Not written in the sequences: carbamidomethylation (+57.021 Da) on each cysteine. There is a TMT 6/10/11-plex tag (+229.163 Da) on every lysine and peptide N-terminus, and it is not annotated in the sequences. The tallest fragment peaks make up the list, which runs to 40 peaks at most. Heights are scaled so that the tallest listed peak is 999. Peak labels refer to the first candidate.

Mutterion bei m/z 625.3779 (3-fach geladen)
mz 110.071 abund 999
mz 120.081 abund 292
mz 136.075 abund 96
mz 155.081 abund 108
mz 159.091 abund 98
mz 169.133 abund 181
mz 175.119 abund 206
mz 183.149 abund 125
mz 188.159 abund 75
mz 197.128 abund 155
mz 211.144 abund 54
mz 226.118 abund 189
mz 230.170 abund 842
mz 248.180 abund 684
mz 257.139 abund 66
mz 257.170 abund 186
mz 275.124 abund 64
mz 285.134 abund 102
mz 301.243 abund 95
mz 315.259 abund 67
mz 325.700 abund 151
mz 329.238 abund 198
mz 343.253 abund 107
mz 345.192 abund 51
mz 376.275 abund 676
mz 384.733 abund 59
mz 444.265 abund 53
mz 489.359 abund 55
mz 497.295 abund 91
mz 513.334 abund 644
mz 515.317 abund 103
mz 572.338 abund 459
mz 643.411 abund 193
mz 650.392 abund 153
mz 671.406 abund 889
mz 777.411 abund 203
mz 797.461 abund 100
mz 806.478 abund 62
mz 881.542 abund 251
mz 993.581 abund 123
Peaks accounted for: 376.275 is y1; 513.334 is y2; 257.170 is y2^2+; 650.392 is y3; 325.700 is y3^2+; 797.461 is y4; 993.581 is y6; 497.295 is y6^2+; 329.238 is b1; 515.317 is b2; 572.338 is b3; 671.406 is b4; 881.542 is b6; 301.243 is a1; 643.411 is a4; 169.133 is internal VP-CO; 183.149 is internal PI-CO; 197.128 is internal VP; 211.144 is internal PI; 257.139 is internal FH-CO; 275.124 is internal HH; 285.134 is internal FH; 110.071 is immonium H; 120.081 is immonium F; 159.091 is immonium W; 230.170 is cleaved tag
Candidate: VWGVPIPVFHHK, 0.99
Molecular formula: C87[13C]8H142N20[15N]2O17; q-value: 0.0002; Protein: Isoleucine--tRNA ligase, mitochondrial (Iars2, Q8BIJ6); Residues: 527-538; Measured neutral mass: 1873.112 Da; Order not fixed by the main ion series: P5-I6, P7-V8

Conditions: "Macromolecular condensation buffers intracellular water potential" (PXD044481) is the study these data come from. Taxonomy: Mus musculus. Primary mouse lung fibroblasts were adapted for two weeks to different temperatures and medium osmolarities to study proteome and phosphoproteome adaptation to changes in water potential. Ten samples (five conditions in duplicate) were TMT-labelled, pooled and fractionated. Sample conditions: material: primary lung fibroblasts; tmt channels: control, hypoosmotic, hyperosmotic, low temperature, high temperature (duplicates) mixed in one run. Protease for the digest: trypsin. Tandem mass spectra were obtained on Q Exactive by means of HCD fragmentation.